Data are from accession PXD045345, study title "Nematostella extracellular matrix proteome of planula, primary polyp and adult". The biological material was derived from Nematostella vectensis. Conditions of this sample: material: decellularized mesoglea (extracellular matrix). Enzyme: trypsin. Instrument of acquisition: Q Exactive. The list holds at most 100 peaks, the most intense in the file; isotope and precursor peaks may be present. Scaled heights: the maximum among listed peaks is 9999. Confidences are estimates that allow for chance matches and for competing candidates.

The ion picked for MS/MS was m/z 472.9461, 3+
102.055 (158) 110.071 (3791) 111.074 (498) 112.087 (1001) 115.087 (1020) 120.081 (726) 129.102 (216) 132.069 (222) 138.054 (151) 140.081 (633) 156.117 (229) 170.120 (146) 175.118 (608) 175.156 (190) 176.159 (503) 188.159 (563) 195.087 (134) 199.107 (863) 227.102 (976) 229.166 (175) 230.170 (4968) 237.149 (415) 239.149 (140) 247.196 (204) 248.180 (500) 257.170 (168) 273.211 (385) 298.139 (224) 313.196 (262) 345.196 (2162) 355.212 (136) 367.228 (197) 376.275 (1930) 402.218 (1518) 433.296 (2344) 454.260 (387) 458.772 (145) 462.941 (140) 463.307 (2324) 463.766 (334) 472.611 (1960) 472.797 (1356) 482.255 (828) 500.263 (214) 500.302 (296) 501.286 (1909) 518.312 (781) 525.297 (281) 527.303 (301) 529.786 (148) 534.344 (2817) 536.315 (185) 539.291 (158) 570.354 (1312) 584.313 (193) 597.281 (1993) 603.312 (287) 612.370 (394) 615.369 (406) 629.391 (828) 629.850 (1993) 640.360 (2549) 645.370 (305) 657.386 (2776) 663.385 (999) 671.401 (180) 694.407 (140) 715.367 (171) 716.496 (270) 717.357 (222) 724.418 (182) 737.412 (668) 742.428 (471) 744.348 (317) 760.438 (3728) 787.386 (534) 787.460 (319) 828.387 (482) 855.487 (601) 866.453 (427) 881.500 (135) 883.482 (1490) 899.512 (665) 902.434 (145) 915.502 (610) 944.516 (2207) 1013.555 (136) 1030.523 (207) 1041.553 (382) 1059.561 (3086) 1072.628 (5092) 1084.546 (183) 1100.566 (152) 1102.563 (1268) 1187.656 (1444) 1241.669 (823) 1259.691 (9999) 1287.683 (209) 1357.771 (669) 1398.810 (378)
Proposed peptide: (tmt)-DGVRPEASK(tmt) - near certain
Error: +1.9 ppm
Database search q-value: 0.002
Species: Nematostella vectensis
Neutral mass: 1415.816 Da
Termini: one end was not made by the enzyme
Order not shown by the fragments: none
Assignments:
m/z 102.055: imm. E
m/z 112.087: imm. R-NH3
m/z 230.170: whole tag
m/z 298.139: internal PEA
m/z 313.196: internal GVR
m/z 345.196: b1
m/z 376.275: y1
m/z 402.218: b2
m/z 458.772: y6^2+
m/z 463.307: y2
m/z 501.286: b3
m/z 534.344: y3
m/z 629.391: a4
m/z 640.360: b4-NH3
m/z 645.370: y4-H2O
m/z 657.386: b4
m/z 663.385: y4
m/z 737.412: b5-NH3
m/z 742.428: y5-H2O
m/z 760.438: y5
m/z 855.487: a6
m/z 866.453: b6-NH3
m/z 883.482: b6
m/z 899.512: y6-NH3
m/z 1013.555: a8
m/z 1041.553: b8
m/z 1072.628: y8